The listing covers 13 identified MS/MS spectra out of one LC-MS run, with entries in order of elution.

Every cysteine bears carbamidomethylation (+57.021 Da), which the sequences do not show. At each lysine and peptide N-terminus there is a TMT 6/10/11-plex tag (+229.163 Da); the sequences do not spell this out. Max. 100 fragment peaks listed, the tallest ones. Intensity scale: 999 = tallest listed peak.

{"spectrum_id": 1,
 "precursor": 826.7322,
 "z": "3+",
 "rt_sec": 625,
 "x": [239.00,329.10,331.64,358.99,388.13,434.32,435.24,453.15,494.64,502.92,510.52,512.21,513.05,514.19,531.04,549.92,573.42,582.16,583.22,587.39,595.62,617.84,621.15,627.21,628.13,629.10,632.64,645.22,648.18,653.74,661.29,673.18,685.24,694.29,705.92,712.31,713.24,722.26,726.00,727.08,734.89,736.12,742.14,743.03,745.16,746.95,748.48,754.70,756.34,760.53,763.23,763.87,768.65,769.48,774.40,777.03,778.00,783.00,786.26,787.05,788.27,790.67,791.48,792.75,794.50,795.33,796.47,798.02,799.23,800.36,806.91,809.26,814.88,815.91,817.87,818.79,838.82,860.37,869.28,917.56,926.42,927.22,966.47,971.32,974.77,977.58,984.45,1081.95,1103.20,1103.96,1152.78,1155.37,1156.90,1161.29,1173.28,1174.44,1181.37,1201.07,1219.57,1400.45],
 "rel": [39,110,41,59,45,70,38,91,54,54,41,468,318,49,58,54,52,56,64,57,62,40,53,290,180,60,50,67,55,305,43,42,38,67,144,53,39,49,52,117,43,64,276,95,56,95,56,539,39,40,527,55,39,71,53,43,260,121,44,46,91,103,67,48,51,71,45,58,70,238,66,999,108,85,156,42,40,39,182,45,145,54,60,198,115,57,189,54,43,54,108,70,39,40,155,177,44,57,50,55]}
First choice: VPRPPEREDSDNDDDTHVR
Chance of being right: 99%
Alternative assignments: none
Calculated mass: 2477.1734 Da | Bonds covered: 8 of 18 | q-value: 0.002 | Protein: Insulin receptor substrate 4 (IRS4, O14654)
Peak labels:
- b(1), 329.10
- b(6)(2+), 453.15
- y(4), 512.21
- y(5), 627.21
- b(9)(2+), 653.74
- b(4)-H2O, 661.29
- y(6), 742.14
- y(6)+i, 743.03
- b(11)(2+), 754.70
- b(13)(2+), 869.28
- b(14)(2+), 926.42
- y(8), 971.32
- b(15)-H2O(2+), 974.77
- b(15)(2+), 984.45
- b(18)(2+), 1152.78
- y(10)-H2O, 1155.37
- y(10), 1173.28

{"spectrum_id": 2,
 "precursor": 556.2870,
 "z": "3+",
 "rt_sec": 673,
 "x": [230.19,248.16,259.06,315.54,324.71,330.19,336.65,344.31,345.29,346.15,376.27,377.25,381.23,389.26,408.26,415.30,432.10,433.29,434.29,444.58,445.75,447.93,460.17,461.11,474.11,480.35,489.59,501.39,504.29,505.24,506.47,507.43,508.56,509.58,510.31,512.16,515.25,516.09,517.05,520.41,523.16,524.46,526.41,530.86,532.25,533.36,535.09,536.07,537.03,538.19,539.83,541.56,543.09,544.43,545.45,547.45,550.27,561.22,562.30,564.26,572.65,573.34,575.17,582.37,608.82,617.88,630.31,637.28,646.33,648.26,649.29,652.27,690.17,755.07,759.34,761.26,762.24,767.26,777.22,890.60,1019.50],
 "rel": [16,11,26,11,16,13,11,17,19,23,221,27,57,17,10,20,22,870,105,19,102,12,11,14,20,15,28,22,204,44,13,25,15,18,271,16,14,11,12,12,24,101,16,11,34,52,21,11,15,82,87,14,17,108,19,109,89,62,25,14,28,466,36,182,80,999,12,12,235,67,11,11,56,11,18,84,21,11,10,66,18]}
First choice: CAASAAEESGAGK
Chance of being right: 99%
Alternative assignments: none
Calculated mass: 1665.8398 Da | Bonds covered: 10 of 12 | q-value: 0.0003 | Protein: SH2 domain-containing adapter protein B (SHB, Q15464)
Peak labels:
- y(1), 376.27
- y(1)+i, 377.25
- b(6)(2+), 381.23
- y(2)-H2O, 415.30
- y(2), 433.29
- y(2)+i, 434.29
- b(7)(2+), 445.75
- b(8)-H2O(2+), 501.39
- y(3), 504.29
- y(3)+i, 505.24
- b(8)(2+), 510.31
- y(9)(2+), 524.46
- b(3), 532.25
- prec-H2O(3+), 550.27
- y(4), 561.22
- y(4)+i, 562.30
- b(10)-H2O(2+), 573.34
- b(10)(2+), 582.37
- b(11)-H2O(2+), 608.82
- b(11)(2+), 617.88
- b(12)(2+), 646.33
- y(5), 648.26
- y(5)+i, 649.29
- b(5), 690.17
- b(6), 761.26
- b(6)+i, 762.24

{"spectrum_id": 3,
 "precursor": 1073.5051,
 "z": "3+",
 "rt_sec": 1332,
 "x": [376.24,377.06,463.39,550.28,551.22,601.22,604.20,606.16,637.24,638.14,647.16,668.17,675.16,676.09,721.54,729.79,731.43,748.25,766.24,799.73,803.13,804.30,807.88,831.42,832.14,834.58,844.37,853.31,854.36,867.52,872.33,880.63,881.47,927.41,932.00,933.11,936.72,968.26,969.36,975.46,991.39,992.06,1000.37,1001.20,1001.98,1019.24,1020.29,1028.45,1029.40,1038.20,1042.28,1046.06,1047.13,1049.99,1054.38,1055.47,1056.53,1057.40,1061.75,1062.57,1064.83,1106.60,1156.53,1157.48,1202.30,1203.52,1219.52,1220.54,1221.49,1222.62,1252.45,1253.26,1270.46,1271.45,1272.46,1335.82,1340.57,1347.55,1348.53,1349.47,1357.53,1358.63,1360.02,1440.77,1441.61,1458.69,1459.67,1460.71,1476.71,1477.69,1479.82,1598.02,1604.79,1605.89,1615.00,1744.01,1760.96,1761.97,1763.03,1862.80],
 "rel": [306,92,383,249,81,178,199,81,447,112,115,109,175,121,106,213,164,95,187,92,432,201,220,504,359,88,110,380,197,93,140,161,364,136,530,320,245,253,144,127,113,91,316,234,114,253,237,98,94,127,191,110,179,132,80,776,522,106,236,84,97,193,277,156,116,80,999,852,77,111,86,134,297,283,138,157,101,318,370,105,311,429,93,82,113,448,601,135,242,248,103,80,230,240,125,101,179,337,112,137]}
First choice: ENMAQESSIQEQGVTSNTSDSESSSK
Chance of being right: 99%
Alternative assignments: none
Calculated mass: 3217.4934 Da | Bonds covered: 21 of 25 | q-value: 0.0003
Peak labels:
- y(1), 376.24
- y(1)+i, 377.06
- y(2), 463.39
- y(3), 550.28
- y(3)+i, 551.22
- b(3), 604.20
- y(4), 637.24
- y(4)+i, 638.14
- b(4), 675.16
- y(5)-H2O, 748.25
- y(5), 766.24
- y(14)(2+), 807.88
- b(13)(2+), 831.42
- y(6), 853.31
- y(6)+i, 854.36
- y(16)(2+), 936.72
- y(7), 968.26
- y(7)+i, 969.36
- a(7) or y(17)-H2O(2+), 991.39
- y(17)(2+), 1000.37
- b(7), 1019.24
- y(8), 1055.47
- y(8)+i, 1056.53
- b(8), 1106.60
- y(9), 1156.53
- y(9)+i, 1157.48
- b(9), 1219.52
- b(9)+i, 1220.54
- y(10)-H2O, 1252.45
- y(10), 1270.46
- y(10)+i, 1271.45
- y(11)-NH3, 1340.57
- b(10), 1347.55
- y(11), 1357.53
- y(12)-NH3, 1441.61
- y(12), 1458.69
- b(11)-NH3, 1459.67
- b(11)-NH3+i, 1460.71
- b(11), 1476.71
- b(11)+i, 1477.69
- b(12), 1604.79
- b(12)+i, 1605.89

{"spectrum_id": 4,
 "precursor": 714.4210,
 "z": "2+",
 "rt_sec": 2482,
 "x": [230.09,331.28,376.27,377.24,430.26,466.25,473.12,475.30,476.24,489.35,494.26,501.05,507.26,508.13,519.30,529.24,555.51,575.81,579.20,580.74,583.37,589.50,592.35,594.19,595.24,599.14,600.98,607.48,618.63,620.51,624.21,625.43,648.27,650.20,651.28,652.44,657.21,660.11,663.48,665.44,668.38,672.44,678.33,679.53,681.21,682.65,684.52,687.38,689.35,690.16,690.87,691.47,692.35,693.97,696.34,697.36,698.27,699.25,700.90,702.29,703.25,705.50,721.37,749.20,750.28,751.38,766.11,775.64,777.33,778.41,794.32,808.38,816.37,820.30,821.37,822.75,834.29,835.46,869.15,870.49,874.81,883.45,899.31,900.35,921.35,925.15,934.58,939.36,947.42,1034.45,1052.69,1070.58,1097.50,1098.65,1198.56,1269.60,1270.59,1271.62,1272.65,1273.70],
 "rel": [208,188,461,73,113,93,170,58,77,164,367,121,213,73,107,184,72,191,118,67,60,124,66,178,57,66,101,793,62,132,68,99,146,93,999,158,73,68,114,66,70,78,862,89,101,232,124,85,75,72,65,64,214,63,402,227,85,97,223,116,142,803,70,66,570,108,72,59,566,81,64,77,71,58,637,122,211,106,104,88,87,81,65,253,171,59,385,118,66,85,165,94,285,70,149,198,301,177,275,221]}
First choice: TYLAVGSMK
Chance of being right: 99%
Alternative assignments: none
Calculated mass: 1426.8260 Da | Bonds covered: 8 of 8 | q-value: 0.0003 | Protein: Integrin alpha-4 (ITGA4, P13612)
Peak labels:
- b(1), 331.28
- y(1), 376.27
- y(1)+i, 377.24
- a(2), 466.25
- b(2)-H2O, 476.24
- b(2), 494.26
- y(2), 507.26
- y(2)+i, 508.13
- a(3), 579.20
- y(3), 594.19
- y(3)+i, 595.24
- b(3), 607.48
- y(4), 651.28
- y(4)+i, 652.44
- b(4), 678.33
- b(4)+i, 679.53
- prec-H2O(2+), 705.50
- y(5), 750.28
- y(5)+i, 751.38
- b(5), 777.33
- b(5)+i, 778.41
- b(6)-H2O, 816.37
- y(6), 821.37
- b(6), 834.29
- b(6)+i, 835.46
- b(7), 921.35
- y(7), 934.58
- b(8)-H2O, 1034.45
- b(8), 1052.69
- y(8), 1097.50
- y(8)+i, 1098.65

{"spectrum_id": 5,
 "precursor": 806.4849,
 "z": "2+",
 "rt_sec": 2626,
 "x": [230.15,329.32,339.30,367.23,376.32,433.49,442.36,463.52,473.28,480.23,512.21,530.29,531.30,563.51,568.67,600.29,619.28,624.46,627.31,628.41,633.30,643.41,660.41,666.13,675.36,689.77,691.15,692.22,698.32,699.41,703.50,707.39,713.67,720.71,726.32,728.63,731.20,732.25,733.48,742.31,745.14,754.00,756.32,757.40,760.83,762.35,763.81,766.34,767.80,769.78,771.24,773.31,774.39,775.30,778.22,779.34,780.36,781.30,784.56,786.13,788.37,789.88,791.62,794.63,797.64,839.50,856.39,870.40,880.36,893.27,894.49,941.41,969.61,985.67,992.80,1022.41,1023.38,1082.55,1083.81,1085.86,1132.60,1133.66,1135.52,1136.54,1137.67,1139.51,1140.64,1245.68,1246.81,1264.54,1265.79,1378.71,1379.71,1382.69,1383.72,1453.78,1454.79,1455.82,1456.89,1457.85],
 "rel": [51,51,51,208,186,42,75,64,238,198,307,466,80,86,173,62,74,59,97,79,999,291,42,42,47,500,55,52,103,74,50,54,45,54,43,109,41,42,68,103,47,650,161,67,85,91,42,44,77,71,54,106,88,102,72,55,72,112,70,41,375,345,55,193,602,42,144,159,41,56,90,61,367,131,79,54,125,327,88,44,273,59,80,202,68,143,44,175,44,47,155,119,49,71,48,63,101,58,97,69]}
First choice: HIFENVIGPK
Chance of being right: 99%
Alternative assignments: none
Calculated mass: 1610.9550 Da | Bonds covered: 9 of 9 | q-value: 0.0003 | Protein: Multidrug resistance-associated protein 1 (ABCC1, P33527)
Peak labels:
- a(1), 339.30
- b(1), 367.23
- y(1), 376.32
- y(2), 473.28
- b(2), 480.23
- y(3)-H2O, 512.21
- y(3), 530.29
- y(3)+i, 531.30
- b(3), 627.31
- y(4), 643.41
- y(5), 742.31
- b(4), 756.32
- b(4)+i, 757.40
- prec-H2O(2+), 797.64
- y(6)-NH3, 839.50
- y(6), 856.39
- b(5), 870.40
- b(6), 969.61
- y(7), 985.67
- b(7), 1082.55
- y(8), 1132.60
- y(8)+i, 1133.66
- b(8), 1139.51
- b(8)+i, 1140.64
- y(9), 1245.68
- y(9)+i, 1246.81

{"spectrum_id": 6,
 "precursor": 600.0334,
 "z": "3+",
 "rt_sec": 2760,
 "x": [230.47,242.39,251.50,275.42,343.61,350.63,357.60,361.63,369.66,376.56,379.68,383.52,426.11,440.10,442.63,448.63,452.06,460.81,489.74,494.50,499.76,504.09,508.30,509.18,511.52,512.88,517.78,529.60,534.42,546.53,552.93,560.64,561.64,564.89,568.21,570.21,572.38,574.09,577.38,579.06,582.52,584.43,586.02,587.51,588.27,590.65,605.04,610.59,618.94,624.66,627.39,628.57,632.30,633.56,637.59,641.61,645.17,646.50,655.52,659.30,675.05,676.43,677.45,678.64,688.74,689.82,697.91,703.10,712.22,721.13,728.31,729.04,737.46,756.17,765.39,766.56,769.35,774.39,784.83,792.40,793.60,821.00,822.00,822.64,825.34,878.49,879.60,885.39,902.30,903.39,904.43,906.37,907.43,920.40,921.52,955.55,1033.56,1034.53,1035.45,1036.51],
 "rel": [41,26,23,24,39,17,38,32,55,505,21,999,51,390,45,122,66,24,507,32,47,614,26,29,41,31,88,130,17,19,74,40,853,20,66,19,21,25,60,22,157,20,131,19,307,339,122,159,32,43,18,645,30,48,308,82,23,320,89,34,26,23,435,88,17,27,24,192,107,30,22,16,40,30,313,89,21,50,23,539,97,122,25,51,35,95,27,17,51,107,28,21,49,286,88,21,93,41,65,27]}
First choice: IVSVHLQDSTLK
Chance of being right: 99%
Alternative assignments: none
Calculated mass: 1797.0766 Da | Bonds covered: 9 of 11 | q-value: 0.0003 | Protein: Biotin--protein ligase (HLCS, P50747)
Peak labels:
- y(1), 376.56
- b(5)(2+), 383.52
- b(6)(2+), 440.10
- y(2), 489.74
- b(7)(2+), 504.09
- y(7)(2+), 517.78
- b(3), 529.60
- b(8)(2+), 561.64
- y(8)(2+), 586.02
- y(3), 590.65
- b(9)(2+), 605.04
- b(4)-H2O, 610.59
- b(4), 628.57
- b(10)-H2O(2+), 646.50
- b(10)(2+), 655.52
- y(4), 677.45
- y(4)+i, 678.64
- b(11)-H2O(2+), 703.10
- b(11)(2+), 712.22
- b(5), 765.39
- b(5)+i, 766.56
- y(5), 792.40
- y(5)+i, 793.60
- b(6), 878.49
- b(6)+i, 879.60
- y(6), 920.40
- y(6)+i, 921.52
- y(7), 1033.56
- y(7)+i, 1034.53

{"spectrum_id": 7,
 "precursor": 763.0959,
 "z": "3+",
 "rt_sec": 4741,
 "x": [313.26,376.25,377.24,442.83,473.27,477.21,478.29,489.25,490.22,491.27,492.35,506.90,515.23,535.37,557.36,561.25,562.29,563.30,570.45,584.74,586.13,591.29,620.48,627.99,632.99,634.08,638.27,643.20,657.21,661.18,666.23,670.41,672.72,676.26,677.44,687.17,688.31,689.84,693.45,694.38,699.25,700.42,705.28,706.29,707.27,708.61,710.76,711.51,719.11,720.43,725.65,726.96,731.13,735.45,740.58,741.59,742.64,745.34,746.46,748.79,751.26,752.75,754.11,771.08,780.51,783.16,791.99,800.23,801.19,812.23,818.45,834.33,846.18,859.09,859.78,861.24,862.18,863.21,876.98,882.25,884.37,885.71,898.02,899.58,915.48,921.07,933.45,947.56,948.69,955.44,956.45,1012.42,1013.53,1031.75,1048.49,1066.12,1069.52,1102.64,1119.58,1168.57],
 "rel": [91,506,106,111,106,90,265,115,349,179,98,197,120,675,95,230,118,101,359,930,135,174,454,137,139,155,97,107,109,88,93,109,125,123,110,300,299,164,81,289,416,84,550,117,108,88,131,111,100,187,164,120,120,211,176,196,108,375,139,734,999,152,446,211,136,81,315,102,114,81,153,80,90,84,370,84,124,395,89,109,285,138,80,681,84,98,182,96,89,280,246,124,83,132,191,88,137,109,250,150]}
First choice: MSLPLLAGGVADDINTNK
Chance of being right: 99%
Alternative assignments: none
Calculated mass: 2286.2659 Da | Bonds covered: 13 of 17 | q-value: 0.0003 | Protein: Disks large-associated protein 5 (DLGAP5, Q15398)
Peak labels:
- y(1), 376.25
- y(1)+i, 377.24
- y(2), 490.22
- b(9)(2+), 535.37
- b(3), 561.25
- b(10)(2+), 584.74
- y(3), 591.29
- b(11)(2+), 620.48
- y(10)(2+), 638.27
- y(4), 705.28
- y(4)+i, 706.29
- b(13)(2+), 735.45
- b(14)(2+), 791.99
- y(5), 818.45
- b(6), 884.37
- b(16)(2+), 899.58
- y(6), 933.45
- b(7), 955.44
- b(8), 1012.42
- b(8)+i, 1013.53
- y(7), 1048.49
- b(9), 1069.52
- y(8), 1119.58
- b(10), 1168.57

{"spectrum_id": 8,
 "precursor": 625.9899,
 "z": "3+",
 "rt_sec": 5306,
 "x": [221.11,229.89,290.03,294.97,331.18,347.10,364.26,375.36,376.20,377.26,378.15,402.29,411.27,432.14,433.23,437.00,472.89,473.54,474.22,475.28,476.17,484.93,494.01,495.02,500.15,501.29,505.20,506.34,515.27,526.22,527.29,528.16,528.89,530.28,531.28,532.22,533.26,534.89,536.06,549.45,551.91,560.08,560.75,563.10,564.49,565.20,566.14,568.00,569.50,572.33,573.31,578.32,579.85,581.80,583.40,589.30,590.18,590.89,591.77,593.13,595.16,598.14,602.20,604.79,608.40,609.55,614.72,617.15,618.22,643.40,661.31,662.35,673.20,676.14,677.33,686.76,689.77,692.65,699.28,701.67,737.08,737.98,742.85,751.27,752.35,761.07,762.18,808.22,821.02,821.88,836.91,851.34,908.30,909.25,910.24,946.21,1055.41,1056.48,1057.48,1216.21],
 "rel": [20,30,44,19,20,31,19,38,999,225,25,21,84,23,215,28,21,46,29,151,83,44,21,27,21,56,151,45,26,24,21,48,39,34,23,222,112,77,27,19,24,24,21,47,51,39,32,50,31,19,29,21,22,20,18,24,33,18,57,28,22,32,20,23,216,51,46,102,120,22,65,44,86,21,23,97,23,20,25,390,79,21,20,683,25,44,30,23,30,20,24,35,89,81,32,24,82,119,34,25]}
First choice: VWDMFFCEGVK
Chance of being right: 99%
Alternative assignments: none
Calculated mass: 1874.9465 Da | Bonds covered: 6 of 10 | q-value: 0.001
Peak labels:
- y(1), 376.20
- y(1)+i, 377.26
- y(5)(2+), 411.27
- y(2), 475.28
- y(3), 532.22
- b(7)(2+), 608.40
- y(4), 661.31
- b(8)(2+), 673.20
- b(9)(2+), 701.67
- b(10)(2+), 751.27
- b(5), 908.30
- b(6), 1055.41

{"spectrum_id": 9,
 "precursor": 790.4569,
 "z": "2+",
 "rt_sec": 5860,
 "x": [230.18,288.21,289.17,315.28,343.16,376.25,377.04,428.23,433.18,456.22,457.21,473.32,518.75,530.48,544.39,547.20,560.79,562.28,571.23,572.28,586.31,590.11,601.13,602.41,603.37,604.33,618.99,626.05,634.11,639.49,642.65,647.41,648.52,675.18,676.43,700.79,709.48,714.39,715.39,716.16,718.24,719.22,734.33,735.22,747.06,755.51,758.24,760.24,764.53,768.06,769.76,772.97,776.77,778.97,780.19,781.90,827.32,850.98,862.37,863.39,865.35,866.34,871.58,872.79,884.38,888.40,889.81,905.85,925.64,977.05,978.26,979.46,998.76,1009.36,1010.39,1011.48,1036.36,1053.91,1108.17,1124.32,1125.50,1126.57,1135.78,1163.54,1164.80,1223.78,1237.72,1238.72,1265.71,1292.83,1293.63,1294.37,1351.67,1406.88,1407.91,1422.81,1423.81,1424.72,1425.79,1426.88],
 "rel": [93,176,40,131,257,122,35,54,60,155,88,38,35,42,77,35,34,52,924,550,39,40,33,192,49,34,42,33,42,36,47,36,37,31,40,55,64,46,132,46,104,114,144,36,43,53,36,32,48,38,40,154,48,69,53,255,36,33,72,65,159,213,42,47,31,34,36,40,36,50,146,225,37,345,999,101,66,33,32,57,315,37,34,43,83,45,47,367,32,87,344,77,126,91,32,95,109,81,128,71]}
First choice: LLDFFLGQEIR
Chance of being right: 99%
Alternative assignments: none
Calculated mass: 1578.8973 Da | Bonds covered: 8 of 10 | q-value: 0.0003 | Protein: Metal transporter CNNM4 (CNNM4, Q6P4Q7)
Peak labels:
- y(2), 288.21
- a(1), 315.28
- b(1), 343.16
- a(2), 428.23
- b(2), 456.22
- b(3), 571.23
- y(5), 602.41
- y(5)+i, 603.37
- y(6), 715.39
- b(4), 718.24
- y(7), 862.37
- b(5), 865.35
- b(6), 978.26
- y(8), 1009.36
- y(9), 1124.32
- b(8), 1163.54
- b(9), 1292.83

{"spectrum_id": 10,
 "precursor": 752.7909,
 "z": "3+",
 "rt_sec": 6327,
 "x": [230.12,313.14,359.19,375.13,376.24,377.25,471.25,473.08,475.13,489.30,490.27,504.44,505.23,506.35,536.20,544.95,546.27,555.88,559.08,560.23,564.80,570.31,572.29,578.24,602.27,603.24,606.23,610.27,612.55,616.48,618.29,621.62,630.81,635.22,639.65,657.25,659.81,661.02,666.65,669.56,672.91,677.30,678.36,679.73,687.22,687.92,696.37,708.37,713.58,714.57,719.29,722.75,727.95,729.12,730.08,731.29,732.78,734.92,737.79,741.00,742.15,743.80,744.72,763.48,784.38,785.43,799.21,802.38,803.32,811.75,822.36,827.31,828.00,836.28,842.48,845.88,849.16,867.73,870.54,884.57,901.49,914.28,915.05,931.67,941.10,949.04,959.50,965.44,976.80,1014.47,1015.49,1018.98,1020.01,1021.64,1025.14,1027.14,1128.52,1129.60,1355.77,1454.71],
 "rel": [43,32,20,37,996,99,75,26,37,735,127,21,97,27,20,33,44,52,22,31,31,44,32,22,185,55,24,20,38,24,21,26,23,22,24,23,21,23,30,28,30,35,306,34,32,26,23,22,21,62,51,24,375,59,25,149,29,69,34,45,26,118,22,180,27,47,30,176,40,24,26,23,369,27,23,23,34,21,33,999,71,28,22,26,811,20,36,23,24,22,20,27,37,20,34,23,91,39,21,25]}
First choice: QLVSGAETLNLVAEILK
Chance of being right: 99%
Alternative assignments: none
Calculated mass: 2255.3506 Da | Bonds covered: 10 of 16 | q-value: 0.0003 | Protein: Endosome-associated-trafficking regulator 1 (ENTR1, Q96C92)
Peak labels:
- y(1), 376.24
- y(1)+i, 377.25
- y(2), 489.30
- y(2)+i, 490.27
- b(3), 570.31
- y(3), 602.27
- y(3)+i, 603.24
- b(4), 657.25
- b(11)(2+), 678.36
- b(5)-H2O, 696.37
- b(12)(2+), 727.95
- y(4), 731.29
- b(13)(2+), 763.48
- y(5)-H2O, 784.38
- y(5), 802.38
- y(5)+i, 803.32
- b(14)(2+), 828.00
- b(15)(2+), 884.57
- y(6), 901.49
- b(7), 914.28
- b(16)(2+), 941.10
- y(7), 1014.47
- b(9) or y(8), 1128.52
- b(11), 1355.77
- b(12), 1454.71

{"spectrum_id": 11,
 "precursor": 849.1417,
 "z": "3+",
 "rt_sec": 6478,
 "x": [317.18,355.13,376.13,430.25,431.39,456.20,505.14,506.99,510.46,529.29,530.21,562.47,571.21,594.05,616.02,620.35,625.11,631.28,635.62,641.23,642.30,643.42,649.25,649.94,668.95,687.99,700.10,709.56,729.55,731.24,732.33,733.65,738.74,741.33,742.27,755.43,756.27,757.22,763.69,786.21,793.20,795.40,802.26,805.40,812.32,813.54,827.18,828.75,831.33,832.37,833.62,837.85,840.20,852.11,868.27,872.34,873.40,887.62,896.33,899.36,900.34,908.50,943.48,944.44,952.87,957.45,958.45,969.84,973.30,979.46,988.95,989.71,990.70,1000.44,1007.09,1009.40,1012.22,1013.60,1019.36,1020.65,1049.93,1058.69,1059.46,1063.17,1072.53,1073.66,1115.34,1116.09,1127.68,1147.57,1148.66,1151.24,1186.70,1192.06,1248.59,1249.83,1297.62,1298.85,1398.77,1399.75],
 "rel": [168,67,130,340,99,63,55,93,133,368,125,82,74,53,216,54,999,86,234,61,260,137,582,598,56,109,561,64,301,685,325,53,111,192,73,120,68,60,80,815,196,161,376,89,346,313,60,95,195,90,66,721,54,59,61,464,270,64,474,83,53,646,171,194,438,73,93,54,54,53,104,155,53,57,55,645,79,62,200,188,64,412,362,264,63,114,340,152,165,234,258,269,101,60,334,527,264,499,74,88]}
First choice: LLDGLMFQTPQEMGLIVIAAR
Chance of being right: 99%
Alternative assignments: none
Calculated mass: 2544.4011 Da | Bonds covered: 15 of 20 | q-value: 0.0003 | Protein: Biotin--protein ligase (HLCS, P50747)
Peak labels:
- y(3), 317.18
- y(4), 430.25
- y(4)+i, 431.39
- b(2), 456.20
- y(5), 529.29
- y(5)+i, 530.21
- b(3), 571.21
- y(6), 642.30
- y(6)+i, 643.42
- y(12)(2+), 649.25
- y(13)(2+), 700.10
- b(5), 741.33
- b(5)+i, 742.27
- y(7), 755.43
- y(7)+i, 756.27
- y(8)-NH3, 795.40
- b(12)(2+), 802.26
- y(8), 812.32
- y(15)(2+), 837.85
- b(6), 872.34
- b(6)+i, 873.40
- b(14)(2+), 896.33
- y(9), 943.48
- b(15)(2+), 952.87
- b(16)(2+), 1009.40
- b(7), 1019.36
- b(17)(2+), 1058.69
- y(10), 1072.53
- b(18)(2+), 1115.34
- b(8), 1147.57
- b(9), 1248.59
- y(12), 1297.62
- y(13), 1398.77

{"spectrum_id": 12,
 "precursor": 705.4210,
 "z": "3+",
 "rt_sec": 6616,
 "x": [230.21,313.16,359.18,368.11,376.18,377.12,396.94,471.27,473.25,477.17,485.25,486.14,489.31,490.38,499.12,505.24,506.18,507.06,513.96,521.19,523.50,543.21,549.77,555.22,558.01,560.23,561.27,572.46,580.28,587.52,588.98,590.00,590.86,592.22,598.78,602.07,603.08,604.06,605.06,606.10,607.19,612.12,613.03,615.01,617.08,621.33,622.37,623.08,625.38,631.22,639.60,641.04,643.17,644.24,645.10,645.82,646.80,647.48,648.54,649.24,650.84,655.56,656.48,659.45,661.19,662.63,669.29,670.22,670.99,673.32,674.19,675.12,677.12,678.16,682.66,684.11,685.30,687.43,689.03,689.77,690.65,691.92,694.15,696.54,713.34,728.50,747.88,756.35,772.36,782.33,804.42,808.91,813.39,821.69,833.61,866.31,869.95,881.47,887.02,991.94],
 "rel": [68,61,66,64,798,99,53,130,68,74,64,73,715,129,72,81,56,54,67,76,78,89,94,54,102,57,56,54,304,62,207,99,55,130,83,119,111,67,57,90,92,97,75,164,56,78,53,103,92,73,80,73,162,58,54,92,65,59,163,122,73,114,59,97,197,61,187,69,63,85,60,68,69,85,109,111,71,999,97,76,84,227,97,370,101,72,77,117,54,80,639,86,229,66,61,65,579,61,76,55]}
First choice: QEDVAVAAAVLESLLK
Chance of being right: 90%
Alternative assignments: none
Calculated mass: 2113.2400 Da | Bonds covered: 7 of 15 | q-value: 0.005 | Protein: Man(5)GlcNAc(2)-PP-dolichol translocation protein RFT1 (RFT1, Q96AA3)
Peak labels:
- y(1), 376.18
- y(1)+i, 377.12
- y(2)-H2O, 471.27
- y(2), 489.31
- y(2)+i, 490.38
- b(10)(2+), 592.22
- b(3), 602.07
- b(11)(2+), 649.24
- b(12)(2+), 713.34
- b(5), 772.36
- b(14)-H2O(2+), 804.42
- b(14)(2+), 813.39
- b(15)(2+), 869.95

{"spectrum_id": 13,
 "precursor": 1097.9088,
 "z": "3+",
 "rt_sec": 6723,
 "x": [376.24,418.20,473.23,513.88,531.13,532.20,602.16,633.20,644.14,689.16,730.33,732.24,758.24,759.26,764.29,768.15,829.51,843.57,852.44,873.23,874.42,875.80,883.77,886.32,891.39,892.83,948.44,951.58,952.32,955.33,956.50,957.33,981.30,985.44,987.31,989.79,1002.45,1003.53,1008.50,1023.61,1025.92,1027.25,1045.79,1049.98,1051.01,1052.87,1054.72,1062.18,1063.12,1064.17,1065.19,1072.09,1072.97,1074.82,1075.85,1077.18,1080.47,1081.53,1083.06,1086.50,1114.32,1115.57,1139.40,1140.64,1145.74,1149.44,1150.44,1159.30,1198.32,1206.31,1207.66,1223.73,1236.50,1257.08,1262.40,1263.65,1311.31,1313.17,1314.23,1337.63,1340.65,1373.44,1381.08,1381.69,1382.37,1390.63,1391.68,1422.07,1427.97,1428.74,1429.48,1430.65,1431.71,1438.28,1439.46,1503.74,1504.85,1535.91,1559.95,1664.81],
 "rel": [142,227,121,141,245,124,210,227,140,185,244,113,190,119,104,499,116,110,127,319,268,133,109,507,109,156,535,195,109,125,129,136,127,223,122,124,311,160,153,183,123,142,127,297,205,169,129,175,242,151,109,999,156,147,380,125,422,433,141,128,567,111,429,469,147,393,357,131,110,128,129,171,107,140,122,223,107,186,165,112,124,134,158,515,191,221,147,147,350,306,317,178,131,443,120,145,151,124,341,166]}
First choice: GIQSDPQALGSFSGTLLQIFEDNLLNER
Chance of being right: 99%
Alternative assignments: none
Calculated mass: 3290.6986 Da | Bonds covered: 13 of 27 | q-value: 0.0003 | Protein: Tubulin-specific chaperone D (TBCD, Q9BTW9)
Peak labels:
- y(3), 418.20
- y(4), 531.13
- y(5), 644.14
- b(5), 730.33
- y(6), 758.24
- y(6)+i, 759.26
- b(15)-H2O(2+), 829.51
- y(7), 873.23
- b(17)(2+), 951.58
- b(7), 955.33
- y(8), 1002.45
- y(8)+i, 1003.53
- b(8)-H2O, 1008.50
- b(19)-H2O(2+), 1063.12
- b(19)(2+), 1072.09
- y(19)(2+), 1077.18
- b(9), 1139.40
- b(20)(2+), 1145.74
- y(9), 1149.44
- y(9)+i, 1150.44
- y(10), 1262.40
- b(24)(2+), 1381.69
- y(11), 1390.63
- y(11)+i, 1391.68
- y(12), 1503.74
- y(12)+i, 1504.85

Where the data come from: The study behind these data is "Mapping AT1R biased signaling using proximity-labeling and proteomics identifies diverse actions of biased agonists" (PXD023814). Sample origin: Homo sapiens. Experimental condition: material: cells (streptavidin-enriched proximity-labeled proteins); genotype: doxycycline-inducible AT1R-APEX overexpression; extract: biotin-streptavidin enrichment; method: TMT multiplexed labeling, Orbitrap. Protease used: trypsin. Frag. method: CID. Fragment tolerance: 0.5 m/z.